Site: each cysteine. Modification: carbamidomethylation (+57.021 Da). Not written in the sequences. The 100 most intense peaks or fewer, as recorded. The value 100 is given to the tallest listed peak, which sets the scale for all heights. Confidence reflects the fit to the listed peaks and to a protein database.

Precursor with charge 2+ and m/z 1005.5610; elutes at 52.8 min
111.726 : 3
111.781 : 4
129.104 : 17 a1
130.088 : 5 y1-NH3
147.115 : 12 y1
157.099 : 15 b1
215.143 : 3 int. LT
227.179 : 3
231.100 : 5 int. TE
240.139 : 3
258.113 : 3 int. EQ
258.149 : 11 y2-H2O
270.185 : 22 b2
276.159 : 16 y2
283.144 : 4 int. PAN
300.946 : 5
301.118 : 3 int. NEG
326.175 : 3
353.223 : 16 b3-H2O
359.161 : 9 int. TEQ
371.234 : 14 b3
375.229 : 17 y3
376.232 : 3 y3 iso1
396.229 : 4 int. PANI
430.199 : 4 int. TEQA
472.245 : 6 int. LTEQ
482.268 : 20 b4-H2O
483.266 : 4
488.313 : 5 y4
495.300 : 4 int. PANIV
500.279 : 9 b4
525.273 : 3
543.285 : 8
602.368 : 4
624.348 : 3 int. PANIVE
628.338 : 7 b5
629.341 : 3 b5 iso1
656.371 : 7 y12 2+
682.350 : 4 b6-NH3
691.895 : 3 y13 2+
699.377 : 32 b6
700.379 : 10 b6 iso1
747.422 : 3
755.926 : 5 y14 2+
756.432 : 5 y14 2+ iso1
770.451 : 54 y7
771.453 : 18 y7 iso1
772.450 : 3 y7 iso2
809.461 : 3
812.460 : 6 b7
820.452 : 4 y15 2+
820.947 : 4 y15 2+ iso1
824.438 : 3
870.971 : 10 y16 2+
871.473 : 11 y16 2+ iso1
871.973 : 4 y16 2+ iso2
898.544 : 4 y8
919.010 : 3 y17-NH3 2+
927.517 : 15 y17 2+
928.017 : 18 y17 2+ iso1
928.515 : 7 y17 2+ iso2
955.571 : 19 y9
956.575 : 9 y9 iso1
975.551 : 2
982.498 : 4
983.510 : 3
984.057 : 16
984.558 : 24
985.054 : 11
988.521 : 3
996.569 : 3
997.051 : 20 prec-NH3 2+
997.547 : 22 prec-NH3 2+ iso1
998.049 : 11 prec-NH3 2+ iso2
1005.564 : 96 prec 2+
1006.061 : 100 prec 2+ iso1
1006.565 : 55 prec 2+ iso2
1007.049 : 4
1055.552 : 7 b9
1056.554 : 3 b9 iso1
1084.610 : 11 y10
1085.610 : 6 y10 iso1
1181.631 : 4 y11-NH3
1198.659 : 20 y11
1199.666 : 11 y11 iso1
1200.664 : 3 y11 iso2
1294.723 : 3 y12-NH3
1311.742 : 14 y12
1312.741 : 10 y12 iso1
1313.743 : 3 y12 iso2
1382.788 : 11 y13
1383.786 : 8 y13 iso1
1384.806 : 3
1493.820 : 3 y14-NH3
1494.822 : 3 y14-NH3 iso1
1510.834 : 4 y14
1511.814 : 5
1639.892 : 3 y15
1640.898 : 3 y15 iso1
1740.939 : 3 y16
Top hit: [+43.0058]-ILTEQALNEGKPANIVEK
Certainty: strong
Other possibilities: none
Calculated mass: 2009.0793 Da
Mass error: +14.0 ppm
Backbone bonds with an ion: 15 of 17
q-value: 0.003
Protein match: Elongation factor Ts (tsf, A0AAW9JZS4)
Organism: Carnobacterium maltaromaticum

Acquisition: The sample: material: bacterial cells; medium: meat simulation medium; time: exponential growth phase. The proteins were cleaved with trypsin. The instrument was Q Exactive HF-X, and the fragmentation method was HCD.